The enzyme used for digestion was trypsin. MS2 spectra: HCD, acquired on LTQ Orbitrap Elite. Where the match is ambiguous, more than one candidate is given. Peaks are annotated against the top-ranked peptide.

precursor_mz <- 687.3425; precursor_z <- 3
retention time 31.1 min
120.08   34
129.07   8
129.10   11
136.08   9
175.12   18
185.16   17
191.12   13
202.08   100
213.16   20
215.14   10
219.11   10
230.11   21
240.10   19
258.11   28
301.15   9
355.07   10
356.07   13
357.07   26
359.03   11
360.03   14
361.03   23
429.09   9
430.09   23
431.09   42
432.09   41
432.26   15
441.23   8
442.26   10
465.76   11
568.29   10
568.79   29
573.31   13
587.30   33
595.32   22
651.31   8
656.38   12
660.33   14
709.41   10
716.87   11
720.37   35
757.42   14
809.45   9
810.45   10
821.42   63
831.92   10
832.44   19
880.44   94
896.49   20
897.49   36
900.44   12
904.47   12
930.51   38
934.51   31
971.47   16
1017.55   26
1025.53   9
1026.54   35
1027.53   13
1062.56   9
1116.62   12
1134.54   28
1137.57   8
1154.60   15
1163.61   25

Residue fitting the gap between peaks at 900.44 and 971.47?
Observed difference: 71.03. Matching residue: alanine (A). Residue mass: 71.04.

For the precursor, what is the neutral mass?
2059.006 Da, obtained as 3 × (m/z − 1.00728).

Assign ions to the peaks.
y1 +R 175.12, y7 900.44, y8 +A 971.47, y9 +Y 1134.54, y10^2 +K(+57.02) 660.33, y11^2 +L 716.87, y13^2 +TE 831.92, y14^2 +P 880.44, y14^3 587.30, b2 +SN 202.08, b3 +V 301.15, PTEL internal 441.23, Y immonium 136.08

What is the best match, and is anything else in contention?
1. SNVPTELK(+57.02)YASSHEWVR - 0.90